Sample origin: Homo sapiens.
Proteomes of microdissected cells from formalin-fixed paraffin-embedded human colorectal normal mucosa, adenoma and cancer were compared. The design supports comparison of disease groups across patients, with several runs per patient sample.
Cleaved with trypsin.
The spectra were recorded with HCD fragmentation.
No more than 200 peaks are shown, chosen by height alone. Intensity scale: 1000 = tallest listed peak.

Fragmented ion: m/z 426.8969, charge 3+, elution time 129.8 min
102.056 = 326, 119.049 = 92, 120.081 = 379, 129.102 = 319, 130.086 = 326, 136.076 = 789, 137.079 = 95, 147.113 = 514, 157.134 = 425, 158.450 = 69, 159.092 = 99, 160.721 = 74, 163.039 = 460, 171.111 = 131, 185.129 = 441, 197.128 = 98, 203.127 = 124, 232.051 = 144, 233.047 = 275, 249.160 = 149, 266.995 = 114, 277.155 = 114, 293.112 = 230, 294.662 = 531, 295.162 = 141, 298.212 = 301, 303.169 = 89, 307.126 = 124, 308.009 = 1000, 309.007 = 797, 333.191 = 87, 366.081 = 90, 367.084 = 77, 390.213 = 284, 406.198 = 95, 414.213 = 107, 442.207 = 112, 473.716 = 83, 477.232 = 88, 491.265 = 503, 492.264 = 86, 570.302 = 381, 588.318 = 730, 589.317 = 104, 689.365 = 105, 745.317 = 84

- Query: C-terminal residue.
  Lysine, K.

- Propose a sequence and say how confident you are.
  IALYETPTGWK - 99%

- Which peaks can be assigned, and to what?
  102.056 -> Imm-E, 129.102 -> y1-H2O, 130.086 -> y1-NH3, 136.076 -> Imm-Y, 137.079 -> Imm-Y isotope, 147.113 -> y1, 157.134 -> a2, 159.092 -> Imm-W, 185.129 -> b2, 249.160 -> int. LY-CO, 277.155 -> int. LY, 293.112 -> int. YE, 294.662 -> y5++, 295.162 -> y5++ isotope, 298.212 -> b3, 333.191 -> y2, 390.213 -> y3, 406.198 -> int. LYE, 442.207 -> int. PTGW, 477.232 -> int. ALYE, 491.265 -> y4, 492.264 -> y4 isotope, 570.302 -> y5-H2O, 588.318 -> y5, 589.317 -> y5 isotope, 689.365 -> y6

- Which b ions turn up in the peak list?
  b2 and b3.